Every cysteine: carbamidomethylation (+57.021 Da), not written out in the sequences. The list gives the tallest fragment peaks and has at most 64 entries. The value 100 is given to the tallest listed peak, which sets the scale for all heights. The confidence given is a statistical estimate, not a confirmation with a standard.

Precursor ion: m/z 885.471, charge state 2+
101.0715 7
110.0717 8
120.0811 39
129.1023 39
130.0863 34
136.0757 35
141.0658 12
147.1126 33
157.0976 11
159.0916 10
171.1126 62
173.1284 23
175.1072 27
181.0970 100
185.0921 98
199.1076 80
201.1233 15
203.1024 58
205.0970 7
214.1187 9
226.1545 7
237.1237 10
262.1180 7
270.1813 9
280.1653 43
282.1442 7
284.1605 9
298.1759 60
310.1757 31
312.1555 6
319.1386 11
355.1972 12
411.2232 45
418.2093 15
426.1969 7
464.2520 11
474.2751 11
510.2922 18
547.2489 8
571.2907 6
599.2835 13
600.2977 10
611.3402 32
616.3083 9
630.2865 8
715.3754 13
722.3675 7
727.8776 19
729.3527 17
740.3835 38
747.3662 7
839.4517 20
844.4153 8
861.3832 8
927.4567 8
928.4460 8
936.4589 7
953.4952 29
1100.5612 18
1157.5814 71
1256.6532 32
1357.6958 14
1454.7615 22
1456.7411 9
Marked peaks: 147.1126 (y1), 310.1757 (y2), 411.2232 (y3), 510.2922 (y4), 611.3402 (y5), 740.3835 (y6), 839.4517 (y7), 953.4952 (y8), 1100.5612 (y9), 1157.5814 (y10), 1256.6532 (y11), 1357.6958 (y12), 1454.7615 (y13), 727.8776 (y13 2+), 203.1024 (b2), 129.1023 (y1-H2O), 130.0863 (y1-NH3), 722.3675 (y6-H2O), 936.4589 (y8-NH3), 185.0921 (b2-H2O), 298.1759 (b3-H2O), 175.1072 (a2), 157.0976 (internal VG), 171.1126 (internal PT-CO), 173.1284 (internal TV-CO), 181.0970 (internal PT-H2O), 199.1076 (internal PT), 201.1233 (internal TV), 205.0970 (internal GF), 214.1187 (internal NV), 262.1180 (internal FN), 319.1386 (internal GFN), 355.1972 (internal PTVG), 418.2093 (internal VGFN), 616.3083 (internal PTVGFN), 120.0811 (imm(F)), 136.0757 (imm(Y))
Candidate: TTIPTVGFNVETVTYK
P(correct): 99%
Next best: none
Modifications: none; Elemental formula: C81H128N18O26; Calculated monoisotopic mass: 1768.9247 Da; Intensity explained: 81%; Cleavages seen: 14 of 15; Protein match: ADP-ribosylation factor 6 (ARF6, P62330); Location: 40-55; Species: Homo sapiens

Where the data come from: Organism(s): Homo sapiens. The sample: material: peripheral blood mononuclear cells; treatment: inflammatory stimulation plus dexamethasone; extract: cytoplasmic proteins. Note that fragmentation was by HCD.